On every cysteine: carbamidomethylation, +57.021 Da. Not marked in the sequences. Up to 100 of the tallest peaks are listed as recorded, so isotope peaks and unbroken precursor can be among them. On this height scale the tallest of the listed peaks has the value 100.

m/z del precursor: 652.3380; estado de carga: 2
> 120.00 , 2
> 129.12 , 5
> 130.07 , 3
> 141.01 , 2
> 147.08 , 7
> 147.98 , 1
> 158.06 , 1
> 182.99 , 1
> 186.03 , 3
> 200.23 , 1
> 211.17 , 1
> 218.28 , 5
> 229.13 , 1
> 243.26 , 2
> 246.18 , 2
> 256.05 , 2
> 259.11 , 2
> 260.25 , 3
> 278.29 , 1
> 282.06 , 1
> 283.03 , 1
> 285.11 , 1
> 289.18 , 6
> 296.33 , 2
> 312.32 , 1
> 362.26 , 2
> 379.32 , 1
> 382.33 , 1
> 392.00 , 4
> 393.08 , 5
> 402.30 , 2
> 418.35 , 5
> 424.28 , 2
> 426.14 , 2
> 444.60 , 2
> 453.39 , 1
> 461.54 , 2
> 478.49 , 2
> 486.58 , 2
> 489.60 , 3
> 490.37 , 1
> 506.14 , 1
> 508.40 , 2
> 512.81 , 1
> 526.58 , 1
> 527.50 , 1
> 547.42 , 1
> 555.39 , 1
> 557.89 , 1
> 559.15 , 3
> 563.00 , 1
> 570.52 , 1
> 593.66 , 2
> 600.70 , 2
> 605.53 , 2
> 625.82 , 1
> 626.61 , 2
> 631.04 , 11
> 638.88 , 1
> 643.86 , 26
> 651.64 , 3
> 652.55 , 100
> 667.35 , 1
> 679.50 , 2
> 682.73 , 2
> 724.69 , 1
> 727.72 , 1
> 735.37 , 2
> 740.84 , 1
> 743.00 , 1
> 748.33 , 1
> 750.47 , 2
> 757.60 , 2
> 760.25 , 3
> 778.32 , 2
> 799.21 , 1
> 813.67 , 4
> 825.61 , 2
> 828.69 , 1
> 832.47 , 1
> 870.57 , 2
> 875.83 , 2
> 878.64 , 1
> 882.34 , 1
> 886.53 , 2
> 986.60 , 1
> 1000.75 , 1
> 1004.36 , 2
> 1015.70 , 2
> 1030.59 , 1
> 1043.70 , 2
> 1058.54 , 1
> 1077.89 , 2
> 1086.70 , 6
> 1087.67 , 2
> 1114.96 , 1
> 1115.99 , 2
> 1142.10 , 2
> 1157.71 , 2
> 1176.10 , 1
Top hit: [+43.0058]-RILEAMEEAAK - likely
Measured neutral mass: 1302.661 Da
Fragment annotation:
ion	m/z
y1	147.08
y2	218.28
y3	289.18
y4	418.35
y5	547.42
y8	878.64
b4	555.39
b5	626.61
b6	757.60
b7	886.53
b8	1015.70
b9	1086.70
b10	1157.71
y1-18	129.12
b2-17	296.33
b9 iso1	1087.67

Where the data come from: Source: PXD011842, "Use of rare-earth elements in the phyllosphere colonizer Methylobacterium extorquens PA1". Organism(s): Methylorubrum extorquens PA1. Conditions of this sample: strain: PA1; material: bacterial cells. Digestion of the proteins employed trypsin. Instrument: Orbitrap Fusion, HCD. Fragments were measured at unit resolution, so match them within 0.5 m/z.